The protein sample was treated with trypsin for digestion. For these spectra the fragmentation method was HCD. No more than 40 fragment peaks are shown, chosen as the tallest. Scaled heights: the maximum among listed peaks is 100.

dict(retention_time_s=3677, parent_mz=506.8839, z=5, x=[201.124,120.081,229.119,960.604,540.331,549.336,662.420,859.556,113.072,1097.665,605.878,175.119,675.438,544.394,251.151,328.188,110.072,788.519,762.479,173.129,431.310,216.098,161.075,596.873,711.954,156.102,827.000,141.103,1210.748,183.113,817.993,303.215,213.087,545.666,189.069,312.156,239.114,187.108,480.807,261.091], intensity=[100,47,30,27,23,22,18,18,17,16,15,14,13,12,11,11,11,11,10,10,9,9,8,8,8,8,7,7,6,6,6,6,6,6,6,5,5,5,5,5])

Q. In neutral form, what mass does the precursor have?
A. M = (m/z − 1.00728) × 5 = 2529.383 Da.

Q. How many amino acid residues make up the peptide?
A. 22 amino acid residues.

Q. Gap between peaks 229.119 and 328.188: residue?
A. gap=99.069; residue=valine (V); residue mass=99.068

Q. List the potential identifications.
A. DIVSQFGMETVILHTALMLKKR (high, 99%)

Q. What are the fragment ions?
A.
m/z 110.072: immonium H
m/z 120.081: immonium F
m/z 161.075: internal-GM-CO
m/z 175.119: y1
m/z 187.108: internal-VS
m/z 189.069: internal-GM
m/z 201.124: a2
m/z 216.098: internal-SQ
m/z 229.119: b2
m/z 239.114: internal-HT
m/z 251.151: internal-LH
m/z 261.091: internal-ME
m/z 303.215: y2
m/z 328.188: b3
m/z 431.310: y3
m/z 480.807: y8 2+
m/z 540.331: y9-H2O 2+
m/z 544.394: y4
m/z 549.336: y9 2+
m/z 596.873: y10-H2O 2+
m/z 605.878: y10 2+
m/z 662.420: y11 2+
m/z 675.438: y5
m/z 711.954: y12 2+
m/z 762.479: y13 2+
m/z 788.519: y6
m/z 817.993: y14-H2O 2+
m/z 827.000: y14 2+
m/z 859.556: y7
m/z 960.604: y8
m/z 1097.665: y9
m/z 1210.748: y10

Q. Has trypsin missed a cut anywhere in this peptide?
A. After K20 and K21; 2 in total.

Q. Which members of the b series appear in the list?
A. b2 and b3.

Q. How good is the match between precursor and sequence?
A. The deviation from the calculated m/z of 506.8835 is +0.8 ppm.

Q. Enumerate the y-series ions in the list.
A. y1, y2, y3, y4, y5, y6, y7, y8, y9, y10, y11, y12, y13 and y14.